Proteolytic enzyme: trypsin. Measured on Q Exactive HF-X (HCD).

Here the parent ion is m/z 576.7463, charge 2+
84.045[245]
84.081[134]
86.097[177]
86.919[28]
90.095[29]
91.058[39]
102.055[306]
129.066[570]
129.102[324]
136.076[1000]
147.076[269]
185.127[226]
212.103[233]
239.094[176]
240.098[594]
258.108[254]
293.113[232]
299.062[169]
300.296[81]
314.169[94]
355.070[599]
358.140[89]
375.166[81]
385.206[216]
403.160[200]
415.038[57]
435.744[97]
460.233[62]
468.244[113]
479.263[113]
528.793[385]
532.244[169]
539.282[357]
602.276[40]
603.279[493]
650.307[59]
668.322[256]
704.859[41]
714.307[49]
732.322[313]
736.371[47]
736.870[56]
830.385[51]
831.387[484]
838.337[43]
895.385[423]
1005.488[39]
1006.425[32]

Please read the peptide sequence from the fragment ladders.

Precursor m/z 576.7463 at 2+ works out to 1151.478 Da neutral mass.

y fragments, read from the C-terminus, starting with one water and one proton (19.018):
y1 185.127: +166.109 = R(+10.01)
y2 314.169: +129.042 = E
y3 385.206: +71.037 = A
y4 532.244: +147.038 = M(+15.99)
y5 603.279: +71.035 = A
y6 732.322: +129.043 = E
y7 895.385: +163.063 = Y
From: last y ion; to: whole peptide (MH+); difference: 257.10 = a gap that fits A + W, or E + Q (order open)

Together the steps give <gap 257.10>YEAM(ox)AER(+10), with each open stretch written as its mass.

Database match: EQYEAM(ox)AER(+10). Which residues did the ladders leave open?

EQ accounts for the 257.10 gap (calc. 257.101).
Peptide mass: 1151.479 Da (calculated).

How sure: 99%
Labelled peaks: 84.045 immonium E-H2O, 102.055 a1, 136.076 immonium Y, 185.127 y1, 240.098 b2-H2O, 258.108 b2, 293.113 int YE, 314.169 y2, 385.206 y3, 403.160 b3-H2O, 468.244 y4-CH4SO, 532.244 y4, 539.282 y5-CH4SO, 603.279 y5, 668.322 y6-CH4SO, 714.307 y6-H2O, 732.322 y6, 831.387 y7-CH4SO, 895.385 y7, 1006.425 y8-NH3